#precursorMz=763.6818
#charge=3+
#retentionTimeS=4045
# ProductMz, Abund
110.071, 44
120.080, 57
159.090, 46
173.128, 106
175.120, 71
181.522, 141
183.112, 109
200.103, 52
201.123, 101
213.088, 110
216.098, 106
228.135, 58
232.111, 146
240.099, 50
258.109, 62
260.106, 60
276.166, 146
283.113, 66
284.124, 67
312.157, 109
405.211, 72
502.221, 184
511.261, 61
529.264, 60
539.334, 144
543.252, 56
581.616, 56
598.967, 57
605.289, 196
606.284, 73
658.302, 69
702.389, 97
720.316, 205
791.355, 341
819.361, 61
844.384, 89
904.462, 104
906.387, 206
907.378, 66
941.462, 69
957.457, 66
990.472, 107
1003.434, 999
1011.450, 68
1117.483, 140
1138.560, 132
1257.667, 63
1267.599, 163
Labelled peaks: 159.09 is immonium W | 173.13 is a2 | 175.12 is y1 | 183.11 is b2-18 | 200.10 is int(AQ) | 201.12 is b2 | 213.09 is int(PD) | 216.10 is int(NT) | 228.14 is int(LN) | 240.10 is int(QE-18) | 258.11 is int(QE) | 276.17 is y2 | 284.12 is int(PDA) | 312.16 is b3-18 | 405.21 is y3 | 502.22 is y9(2+) | 511.26 is b5-18 | 529.26 is b5 | 605.29 is y5 | 658.30 is b6 | 720.32 is y6 | 791.36 is y7 | 844.38 is b7 | 906.39 is y8 | 957.46 is b8 | 1003.43 is y9 | 1117.48 is y10
Proposed peptide: VTEAQEWLNTNPDADAEETR
Confidence: secure, 99%
Modifications: none
Formula: C95H145N27O39
Calculated mass: 2288.0193 Da
Intensity explained: 68%
Bond coverage: 14 of 19
Source protein: Chaperonin protein BiP (TGME49_311720, A0A125YJG5)
Protein positions: 605-624
Protein's organism: Toxoplasma gondii
Observed mass: 2288.024 Da

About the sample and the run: The sample derives from Toxoplasma gondii ME49. Sample details: strain: ME49; extract: in-gel tryptic digest. Proteins were digested with trypsin. Instrument for these spectra: Orbitrap Eclipse.